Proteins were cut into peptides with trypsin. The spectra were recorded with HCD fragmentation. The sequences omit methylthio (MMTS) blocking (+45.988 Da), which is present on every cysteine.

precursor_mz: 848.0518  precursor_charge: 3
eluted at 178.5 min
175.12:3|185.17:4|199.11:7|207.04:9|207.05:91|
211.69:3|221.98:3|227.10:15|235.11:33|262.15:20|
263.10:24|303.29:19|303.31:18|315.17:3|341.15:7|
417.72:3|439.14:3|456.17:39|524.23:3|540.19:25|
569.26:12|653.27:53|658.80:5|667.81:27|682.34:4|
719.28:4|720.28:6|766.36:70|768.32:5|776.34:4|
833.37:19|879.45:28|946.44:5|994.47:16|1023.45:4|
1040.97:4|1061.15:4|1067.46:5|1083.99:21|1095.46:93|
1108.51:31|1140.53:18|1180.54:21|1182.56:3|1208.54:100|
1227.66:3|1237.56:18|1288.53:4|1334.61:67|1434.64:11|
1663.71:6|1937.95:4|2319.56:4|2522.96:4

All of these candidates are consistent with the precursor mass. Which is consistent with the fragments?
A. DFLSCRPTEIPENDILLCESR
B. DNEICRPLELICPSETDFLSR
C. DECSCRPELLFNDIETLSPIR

(A)
Matched ions (b and y): 19 for A, 2 for B and 1 for C.

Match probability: 99%
Annotation: 175.12 is y1 | 199.11 is int(PT) | 227.10 is int(PE) | 235.11 is a2 | 262.15 is y2 | 263.10 is b2 | 341.15 is int(PEN) | 456.17 is int(PEND) | 540.19 is y4 | 569.26 is int(PENDI) | 653.27 is y5 | 658.80 is y11-H2O++ | 667.81 is y11++ | 682.34 is int(PENDIL) | 766.36 is y6 | 768.32 is b6 | 879.45 is y7 | 994.47 is y8 | 1067.46 is a9 | 1083.99 is y18++ | 1095.46 is b9 | 1108.51 is y9 | 1140.53 is y19++ | 1180.54 is a10 | 1208.54 is b10 | 1237.56 is y10 | 1334.61 is y11 | 1434.64 is b12 | 1663.71 is b14